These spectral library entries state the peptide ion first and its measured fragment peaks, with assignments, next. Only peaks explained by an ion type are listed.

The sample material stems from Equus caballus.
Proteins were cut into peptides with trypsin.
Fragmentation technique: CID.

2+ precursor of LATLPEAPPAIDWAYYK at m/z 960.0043
peak 70.064 I=5 = immonium P
peak 86.095 I=18 = immonium L/I
peak 185.129 I=5 = b2
peak 215.140 I=3 = internal TL
peak 227.103 I=6 = internal PE
peak 258.184 I=7 = a3
peak 268.166 I=39 = b3-H2O
peak 286.176 I=49 = b3
peak 298.141 I=14 = internal PEA
peak 310.179 I=4 = y2
peak 371.263 I=16 = a4
peak 381.250 I=39 = b4-H2O
peak 383.230 I=4 = internal ATLP
peak 399.260 I=20 = b4
peak 411.226 I=6 = internal LPEA
peak 612.312 I=8 = y10²⁺
peak 678.378 I=13 = b7-H2O
peak 696.393 I=15 = b7
peak 760.876 I=100 = y13²⁺
peak 817.412 I=10 = y14²⁺
peak 845.383 I=6 = y6
peak 867.940 I=4 = y15²⁺
peak 950.992 I=8 = parent-H2O²⁺
peak 1126.559 I=4 = y9
peak 1223.604 I=45 = y10
peak 1294.646 I=7 = y11
peak 1423.687 I=5 = y12
peak 1520.736 I=28 = y13
Certainty: 99%